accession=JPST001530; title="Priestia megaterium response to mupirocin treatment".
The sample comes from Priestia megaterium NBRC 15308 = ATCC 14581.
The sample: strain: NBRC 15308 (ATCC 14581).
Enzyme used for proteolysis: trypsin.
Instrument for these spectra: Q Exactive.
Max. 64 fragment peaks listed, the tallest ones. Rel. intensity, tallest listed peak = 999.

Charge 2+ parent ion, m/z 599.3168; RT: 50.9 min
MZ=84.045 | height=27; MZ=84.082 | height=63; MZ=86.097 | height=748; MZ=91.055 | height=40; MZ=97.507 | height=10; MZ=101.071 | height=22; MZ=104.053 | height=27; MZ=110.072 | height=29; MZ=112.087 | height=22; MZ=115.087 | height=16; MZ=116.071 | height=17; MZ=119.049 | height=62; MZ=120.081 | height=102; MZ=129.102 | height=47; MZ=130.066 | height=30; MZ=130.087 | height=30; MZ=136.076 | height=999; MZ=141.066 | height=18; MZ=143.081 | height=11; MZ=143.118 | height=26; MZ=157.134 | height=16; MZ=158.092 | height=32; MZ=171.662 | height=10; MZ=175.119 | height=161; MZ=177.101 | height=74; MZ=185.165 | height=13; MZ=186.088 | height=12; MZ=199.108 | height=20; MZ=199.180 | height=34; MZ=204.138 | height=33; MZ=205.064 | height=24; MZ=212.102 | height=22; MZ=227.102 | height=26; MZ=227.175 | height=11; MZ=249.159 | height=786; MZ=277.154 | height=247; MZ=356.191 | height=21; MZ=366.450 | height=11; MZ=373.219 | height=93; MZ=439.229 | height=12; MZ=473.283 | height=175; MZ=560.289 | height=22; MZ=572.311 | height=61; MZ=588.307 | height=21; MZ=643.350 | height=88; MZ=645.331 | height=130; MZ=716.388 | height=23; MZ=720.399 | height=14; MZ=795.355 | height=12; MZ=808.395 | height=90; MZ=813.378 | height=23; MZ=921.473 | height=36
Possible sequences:
1) YIIYGDGQIR (99%)
Mods: none; Formula: C55H84N14O16; Calculated mass: 1196.6190 Da; Matched intensity: 76%; Bonds covered: 6 of 9; Protein: Gamma-glutamyl phosphate reductase (proA, A0A0B6AVW8); Measured neutral mass: 1196.619 Da; Order not shown by the fragments: Y1-I2, G7-I9
Peak assignments:
MZ=84.045 | height=27 | ann=Imm-Q-NH3; MZ=84.082 | height=63 | ann=unknown; MZ=86.097 | height=748 | ann=Imm-L/I; MZ=91.055 | height=40 | ann=unknown; MZ=97.507 | height=10 | ann=unknown; MZ=101.071 | height=22 | ann=Imm-Q; MZ=104.053 | height=27 | ann=unknown; MZ=110.072 | height=29 | ann=unknown; MZ=112.087 | height=22 | ann=Imm-R-NH3; MZ=115.087 | height=16 | ann=unknown; MZ=116.071 | height=17 | ann=unknown; MZ=119.049 | height=62 | ann=unknown; MZ=120.081 | height=102 | ann=unknown; MZ=129.102 | height=47 | ann=unknown; MZ=130.066 | height=30 | ann=unknown; MZ=130.087 | height=30 | ann=unknown; MZ=136.076 | height=999 | ann=Imm-Y; MZ=141.066 | height=18 | ann=unknown; MZ=143.081 | height=11 | ann=unknown; MZ=143.118 | height=26 | ann=unknown; MZ=157.134 | height=16 | ann=unknown; MZ=158.092 | height=32 | ann=y1-NH3; MZ=171.662 | height=10 | ann=unknown; MZ=175.119 | height=161 | ann=y1; MZ=177.101 | height=74 | ann=unknown; MZ=185.165 | height=13 | ann=unknown; MZ=186.088 | height=12 | ann=internal-GQ; MZ=199.108 | height=20 | ann=unknown; MZ=199.180 | height=34 | ann=internal-II-CO; MZ=204.138 | height=33 | ann=unknown; MZ=205.064 | height=24 | ann=unknown; MZ=212.102 | height=22 | ann=unknown; MZ=227.102 | height=26 | ann=unknown; MZ=227.175 | height=11 | ann=internal-II; MZ=249.159 | height=786 | ann=a2; MZ=277.154 | height=247 | ann=b2; MZ=356.191 | height=21 | ann=unknown; MZ=366.450 | height=11 | ann=unknown; MZ=373.219 | height=93 | ann=unknown; MZ=439.229 | height=12 | ann=unknown; MZ=473.283 | height=175 | ann=y4; MZ=560.289 | height=22 | ann=unknown; MZ=572.311 | height=61 | ann=unknown; MZ=588.307 | height=21 | ann=y5; MZ=643.350 | height=88 | ann=unknown; MZ=645.331 | height=130 | ann=y6; MZ=716.388 | height=23 | ann=unknown; MZ=720.399 | height=14 | ann=unknown; MZ=795.355 | height=12 | ann=unknown; MZ=808.395 | height=90 | ann=y7; MZ=813.378 | height=23 | ann=unknown; MZ=921.473 | height=36 | ann=y8